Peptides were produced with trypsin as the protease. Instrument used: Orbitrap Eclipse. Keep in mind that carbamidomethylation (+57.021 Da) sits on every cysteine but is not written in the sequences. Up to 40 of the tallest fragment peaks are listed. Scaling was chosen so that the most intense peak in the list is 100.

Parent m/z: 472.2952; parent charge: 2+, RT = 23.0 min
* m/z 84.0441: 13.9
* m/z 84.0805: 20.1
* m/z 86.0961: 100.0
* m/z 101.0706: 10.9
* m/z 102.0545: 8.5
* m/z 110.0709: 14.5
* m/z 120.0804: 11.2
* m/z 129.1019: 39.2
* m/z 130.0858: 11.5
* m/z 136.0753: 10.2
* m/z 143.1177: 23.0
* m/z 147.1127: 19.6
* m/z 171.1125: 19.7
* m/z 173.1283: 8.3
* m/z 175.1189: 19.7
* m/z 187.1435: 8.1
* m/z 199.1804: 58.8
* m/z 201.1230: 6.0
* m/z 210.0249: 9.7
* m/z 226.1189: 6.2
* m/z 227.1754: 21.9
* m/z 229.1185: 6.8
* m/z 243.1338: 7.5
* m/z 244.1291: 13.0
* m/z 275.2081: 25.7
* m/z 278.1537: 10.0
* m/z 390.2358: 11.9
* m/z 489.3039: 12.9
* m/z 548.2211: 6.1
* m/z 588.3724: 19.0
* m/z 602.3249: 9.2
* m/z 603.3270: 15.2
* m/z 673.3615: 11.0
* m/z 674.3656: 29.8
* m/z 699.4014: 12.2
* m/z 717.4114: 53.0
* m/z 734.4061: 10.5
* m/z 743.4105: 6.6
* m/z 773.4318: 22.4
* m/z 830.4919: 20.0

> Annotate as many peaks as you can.
y1 +K 147.1127
y2 +K 275.2081
y3 +D 390.2358
y4 +V 489.3039
y5 +V 588.3724
y6 +E 717.4114
y7 +L 830.4919
b2 +LL 227.1754
y1-18 129.1019
y1-17 130.0858
y6-18 699.4014
a2 199.1804
EV-28 internal 201.1230
EV internal 229.1185
LE internal 243.1338
DK internal 244.1291
E-18 immonium 84.0441
K-17 immonium 84.0805
L/I immonium 86.0961
E immonium 102.0545

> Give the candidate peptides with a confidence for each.
LLEVVDKK
Confidence in the match: 0.99
Could also be: none found

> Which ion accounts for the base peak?
The m/z 86.0961 peak is L/I immonium, meaning the immonium ion of leucine or isoleucine.

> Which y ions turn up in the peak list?
y1, y2, y3, y4, y5, y6 and y7.

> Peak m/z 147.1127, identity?
m/z 147.1127 is due to y1, that is, the last residue (K), charge 1+.

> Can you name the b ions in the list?
b2.